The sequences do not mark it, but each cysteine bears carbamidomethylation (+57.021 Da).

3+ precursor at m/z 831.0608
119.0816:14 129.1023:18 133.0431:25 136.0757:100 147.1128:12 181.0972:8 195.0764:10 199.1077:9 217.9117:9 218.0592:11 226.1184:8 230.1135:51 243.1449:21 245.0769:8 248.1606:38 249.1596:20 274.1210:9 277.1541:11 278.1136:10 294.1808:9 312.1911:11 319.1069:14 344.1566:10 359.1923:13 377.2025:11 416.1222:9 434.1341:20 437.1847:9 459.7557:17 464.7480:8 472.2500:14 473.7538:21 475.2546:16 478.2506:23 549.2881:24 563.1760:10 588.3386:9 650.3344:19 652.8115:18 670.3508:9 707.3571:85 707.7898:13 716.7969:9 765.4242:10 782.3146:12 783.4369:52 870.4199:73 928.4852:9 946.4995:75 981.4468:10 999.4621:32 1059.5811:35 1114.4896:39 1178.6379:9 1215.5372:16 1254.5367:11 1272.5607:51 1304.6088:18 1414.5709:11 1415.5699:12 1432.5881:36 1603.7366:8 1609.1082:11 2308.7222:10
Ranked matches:
1. TQNKPTIYICGTDEYGTATETK | 99%
Modified residues: only the fixed ones; Matched intensity: 88%; Cleavages seen: 19 of 21; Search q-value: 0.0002; Protein match: methionine--tRNA ligase (A0A0F7SKF8); Taxon: Phaffia rhodozyma; Neutral mass: 2490.161 Da; Stretches of unproven order: T1-Q2, P5-T6
Marked peaks: y1-H2O = 129.1023, immonium C(cam) = 133.0431, immonium Y = 136.0757, y1 = 147.1128, internal-PT-H2O = 181.0972, internal-PT = 199.1077, internal-CG = 218.0592, b2 = 230.1135, internal-NK = 243.1449, internal-DE = 245.0769, y2 = 248.1606, internal-IY-CO = 249.1596, internal-IC = 274.1210, internal-IY = 277.1541, internal-PTI-H2O = 294.1808, internal-PTI = 312.1911, internal-CGT = 319.1069, b3 = 344.1566, y3-H2O = 359.1923, y3 = 377.2025, internal-CGTD = 434.1341, internal-YIC = 437.1847, b8-H2O²⁺ = 464.7480, b4 = 472.2500, b8²⁺ = 473.7538, internal-PTIY = 475.2546, y4 = 478.2506, y5 = 549.2881, internal-PTIYI = 588.3386, y6 = 650.3344, b6 = 670.3508, y7 = 707.3571, y13-H2O²⁺ = 707.7898, y13²⁺ = 716.7969, b7-H2O = 765.4242, b7 = 783.4369, y8 = 870.4199, b8-H2O = 928.4852, b8 = 946.4995, y9-H2O = 981.4468, y9 = 999.4621, b9 = 1059.5811, y10 = 1114.4896, y11 = 1215.5372, y12-H2O = 1254.5367, y12 = 1272.5607, y13-H2O = 1414.5709, y13-NH3 = 1415.5699, y13 = 1432.5881, b14-H2O = 1603.7366

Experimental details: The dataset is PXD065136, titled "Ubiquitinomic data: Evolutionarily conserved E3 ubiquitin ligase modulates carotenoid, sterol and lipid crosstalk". Sample origin: Phaffia rhodozyma. Conditions of this sample: strain: CBS 6938; genotype: wild type; material: cells; time: 12 h culture; extract: K-ε-GG ubiquitin remnant peptide enrichment. Cleavage enzyme: trypsin. The mass spectrometer used was Q Exactive HF-X, with HCD as the fragmentation method.